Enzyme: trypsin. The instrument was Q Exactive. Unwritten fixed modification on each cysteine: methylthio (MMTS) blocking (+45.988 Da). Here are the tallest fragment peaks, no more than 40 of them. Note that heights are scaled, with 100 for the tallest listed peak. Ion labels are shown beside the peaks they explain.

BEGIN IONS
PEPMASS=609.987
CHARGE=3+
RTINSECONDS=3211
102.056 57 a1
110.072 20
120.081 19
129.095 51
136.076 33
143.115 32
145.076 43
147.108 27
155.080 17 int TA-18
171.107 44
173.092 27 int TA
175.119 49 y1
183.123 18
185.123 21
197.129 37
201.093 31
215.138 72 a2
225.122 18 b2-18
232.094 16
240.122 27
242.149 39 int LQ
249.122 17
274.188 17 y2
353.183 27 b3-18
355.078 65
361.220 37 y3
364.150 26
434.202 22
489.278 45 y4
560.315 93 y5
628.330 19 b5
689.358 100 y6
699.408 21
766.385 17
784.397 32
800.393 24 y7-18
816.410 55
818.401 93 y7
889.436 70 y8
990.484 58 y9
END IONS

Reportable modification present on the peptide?
None.

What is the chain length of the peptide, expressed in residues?
16 residues in total.

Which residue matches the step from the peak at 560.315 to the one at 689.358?
The residue matching the gap of 129.043 is glutamate (E), residue mass 129.043.

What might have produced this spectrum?
ELQKEPLTAEEAQSVR, confident

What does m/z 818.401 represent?
mz=818.401; ion=y7; description=the last 7 residues (EEAQSVR), charge 1+

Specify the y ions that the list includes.
y1, y2, y3, y4, y5, y6, y7, y8 and y9.